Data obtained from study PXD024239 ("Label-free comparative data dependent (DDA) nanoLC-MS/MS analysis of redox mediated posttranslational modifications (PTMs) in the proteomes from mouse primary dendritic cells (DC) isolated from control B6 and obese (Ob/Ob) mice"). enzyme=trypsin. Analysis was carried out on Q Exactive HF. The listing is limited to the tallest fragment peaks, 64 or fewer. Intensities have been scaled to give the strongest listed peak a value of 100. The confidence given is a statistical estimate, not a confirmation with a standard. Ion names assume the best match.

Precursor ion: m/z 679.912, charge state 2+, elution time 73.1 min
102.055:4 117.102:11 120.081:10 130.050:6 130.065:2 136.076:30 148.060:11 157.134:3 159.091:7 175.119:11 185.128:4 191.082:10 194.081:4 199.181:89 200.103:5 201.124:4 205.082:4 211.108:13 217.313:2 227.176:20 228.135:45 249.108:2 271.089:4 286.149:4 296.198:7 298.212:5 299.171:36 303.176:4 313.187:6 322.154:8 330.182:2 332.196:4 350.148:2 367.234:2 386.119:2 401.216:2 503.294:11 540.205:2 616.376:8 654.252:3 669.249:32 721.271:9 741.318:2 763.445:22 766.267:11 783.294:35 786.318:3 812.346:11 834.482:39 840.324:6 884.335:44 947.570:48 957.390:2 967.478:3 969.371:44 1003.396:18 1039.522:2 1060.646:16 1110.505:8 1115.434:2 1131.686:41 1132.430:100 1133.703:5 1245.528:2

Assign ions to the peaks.
y(1) 175.119, y(2) 303.176, y(4) 503.294, y(5) 616.376, y(6) 763.445, y(7) 834.482, y(8) 947.570, y(9) 1060.646, y(10) 1131.686, b(2) 228.135, b(3) 299.171, y(2)-NH3 286.149, b(2)-NH3 211.108, internal AIL 298.212, internal QAI 313.187, internal LAF 332.196, immonium F 120.081

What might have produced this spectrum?
VQAILAFLSLQR (99%)